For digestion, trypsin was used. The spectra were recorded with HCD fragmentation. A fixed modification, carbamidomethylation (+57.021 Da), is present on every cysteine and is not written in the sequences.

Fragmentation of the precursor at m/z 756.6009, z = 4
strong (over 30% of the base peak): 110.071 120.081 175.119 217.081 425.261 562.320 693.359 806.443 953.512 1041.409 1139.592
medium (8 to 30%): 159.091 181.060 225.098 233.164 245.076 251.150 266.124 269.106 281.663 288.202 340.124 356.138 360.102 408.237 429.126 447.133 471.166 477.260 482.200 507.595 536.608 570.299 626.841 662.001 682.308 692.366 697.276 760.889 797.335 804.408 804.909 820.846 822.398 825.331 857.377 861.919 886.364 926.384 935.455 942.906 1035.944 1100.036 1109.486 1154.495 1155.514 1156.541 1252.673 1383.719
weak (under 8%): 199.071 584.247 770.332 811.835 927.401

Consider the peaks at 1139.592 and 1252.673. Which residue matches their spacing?
Observed 113.081, residue mass 113.084, matched to leucine or isoleucine (L/I).

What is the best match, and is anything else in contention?
DEDSLHQTDLFDSHMLWFLMHHLR (almost certain)

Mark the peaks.
  175.119 y1
  288.202 y2
  425.261 y3
  562.320 y4
  281.663 y4++
  693.359 y5
  806.443 y6
  953.512 y7
  477.260 y7++
  1139.592 y8
  570.299 y8++
  1252.673 y9
  626.841 y9++
  1383.719 y10
  692.366 y10++
  760.889 y11++
  507.595 y11+++
  804.408 y12++
  536.608 y12+++
  861.919 y13++
  935.455 y14++
  1100.036 y17++
  245.076 b2
  360.102 b3
  447.133 b4
  697.276 b6
  825.331 b7
  926.384 b8
  1041.409 b9
  1154.495 b10
  820.846 b14++
  886.364 b15++
  942.906 b16++
  1035.944 b17++
  1109.486 b18++
  408.237 y3-NH3
  429.126 b4-H2O
  811.835 b14-H2O++
  217.081 a2
  797.335 a7
  225.098 int SH
  251.150 int LH
  266.124 int HQ
  269.106 int HM
  340.124 int DSH
  356.138 int SHM
  471.166 int DSHM
  482.200 int HQTD
  110.071 immonium H
  120.081 immonium F
  159.091 immonium W
  804.909 y12++ 13C

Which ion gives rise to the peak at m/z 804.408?
The signal at m/z 804.408 is annotated y12++: the last 12 residues (SHMLWFLMHHLR), charge 2+.

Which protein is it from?
DDB1- and CUL4-associated factor 8 (DCAF8, Q5TAQ9), residues 530 to 553.

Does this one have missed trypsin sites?
No site was missed.

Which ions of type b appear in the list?
b2, b3, b4, b6, b7, b8, b9, b10, b14, b15, b16, b17 and b18.